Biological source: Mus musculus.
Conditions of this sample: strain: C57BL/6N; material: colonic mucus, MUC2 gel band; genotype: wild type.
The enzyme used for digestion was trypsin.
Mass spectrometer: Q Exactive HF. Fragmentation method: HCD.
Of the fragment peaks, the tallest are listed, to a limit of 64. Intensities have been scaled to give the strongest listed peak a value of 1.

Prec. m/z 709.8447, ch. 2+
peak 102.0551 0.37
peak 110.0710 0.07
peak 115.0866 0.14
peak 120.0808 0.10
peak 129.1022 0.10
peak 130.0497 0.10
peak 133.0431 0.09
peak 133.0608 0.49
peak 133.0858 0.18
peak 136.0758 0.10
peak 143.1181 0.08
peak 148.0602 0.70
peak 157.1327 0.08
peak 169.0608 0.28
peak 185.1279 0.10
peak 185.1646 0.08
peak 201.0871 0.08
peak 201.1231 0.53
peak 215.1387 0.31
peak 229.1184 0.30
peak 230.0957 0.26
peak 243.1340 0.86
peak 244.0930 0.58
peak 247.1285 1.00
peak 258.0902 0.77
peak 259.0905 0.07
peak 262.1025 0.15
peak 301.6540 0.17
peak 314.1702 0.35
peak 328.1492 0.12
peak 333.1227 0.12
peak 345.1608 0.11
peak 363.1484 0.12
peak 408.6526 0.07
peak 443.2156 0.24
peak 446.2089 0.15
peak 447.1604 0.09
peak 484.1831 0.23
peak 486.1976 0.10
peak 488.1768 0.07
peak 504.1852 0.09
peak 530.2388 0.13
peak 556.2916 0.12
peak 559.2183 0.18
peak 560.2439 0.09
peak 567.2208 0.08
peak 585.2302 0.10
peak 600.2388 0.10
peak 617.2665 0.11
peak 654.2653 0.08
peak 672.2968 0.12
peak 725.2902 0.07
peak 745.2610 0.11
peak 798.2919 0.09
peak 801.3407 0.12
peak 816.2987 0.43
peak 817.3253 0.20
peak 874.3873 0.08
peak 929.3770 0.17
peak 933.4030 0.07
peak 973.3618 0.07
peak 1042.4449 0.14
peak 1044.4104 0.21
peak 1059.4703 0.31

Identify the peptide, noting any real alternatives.
  LEAELGNM[+15.9949]QGLVE, probability 0.99

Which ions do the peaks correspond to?
y2 = 247.1285; b2 = 243.1340; y1 = 148.0602; imm E = 102.0551; b3 = 314.1702; a2 = 215.1387; b10 = 1059.4703; y2-H2O = 229.1184; b4 = 443.2156; int M[+15.9949]QGL = 446.2089; b10-NH3 = 1042.4449; b5 = 556.2916; int M[+15.9949]QG = 333.1227; y1-H2O = 130.0497; b8 = 874.3873

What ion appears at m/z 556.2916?
The peak at m/z 556.2916 comes from b5, that is, the first 5 residues (LEAEL), charge 1+.

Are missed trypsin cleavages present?
Count: 0.

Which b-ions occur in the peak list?
b2, b3, b4, b5, b8 and b10.

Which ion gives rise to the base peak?
The ion y2 accounts for m/z 247.1285: the last 2 residues (VE), charge 1+.